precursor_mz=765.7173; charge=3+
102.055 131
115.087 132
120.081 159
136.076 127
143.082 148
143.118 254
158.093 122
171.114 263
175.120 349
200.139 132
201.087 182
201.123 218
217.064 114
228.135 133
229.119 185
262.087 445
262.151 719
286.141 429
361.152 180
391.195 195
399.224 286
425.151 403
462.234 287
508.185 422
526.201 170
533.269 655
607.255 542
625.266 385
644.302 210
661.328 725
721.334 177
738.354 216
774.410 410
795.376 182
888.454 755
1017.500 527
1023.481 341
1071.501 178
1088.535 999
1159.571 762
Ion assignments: y1 at 175.120, y2 at 262.151, y3 at 391.195, y4 at 462.234, y5 at 533.269, y6 at 661.328, y7 at 774.410, y8 at 888.454, y9 at 1017.500, y10 at 1088.535, y11 at 1159.571, b2 at 262.087, b3 at 425.151, b4 at 526.201, b5 at 625.266, b6 at 738.354, b7 at 795.376, b9 at 1023.481, y1-NH3 at 158.093, y6-NH3 at 644.302, y10-NH3 at 1071.501, b3-CH4SO at 361.152, b4-H2O at 508.185, b5-H2O at 607.255, b6-NH3 at 721.334, int AA-CO at 115.087, int AA at 143.082, int IG-CO at 143.118, int IG at 171.114, int NL-CO at 200.139, int AE at 201.087, int TV at 201.123, int NL at 228.135, int LD at 229.119, int GLD at 286.141, int IGLD at 399.224, immonium E at 102.055, immonium Y at 136.076
Best match: M[Oxidation]NYTVIGLDIAAENLQAAESR
ID confidence: 0.99
Other candidates: none in contention
Modified residues: oxidation on M1
Formula: C97H159N27O35S
Calculated mass: 2294.1213 Da
Precursor mass error: +3.8 ppm
Neutral mass: 2294.130 Da
Residues the ladder does not order: M1-N2, L8-D9

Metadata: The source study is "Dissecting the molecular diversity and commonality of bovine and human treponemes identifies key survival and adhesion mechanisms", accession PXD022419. Recorded for this sample: material: cell pellet. Digestion enzyme: trypsin. Instrument used: Q Exactive.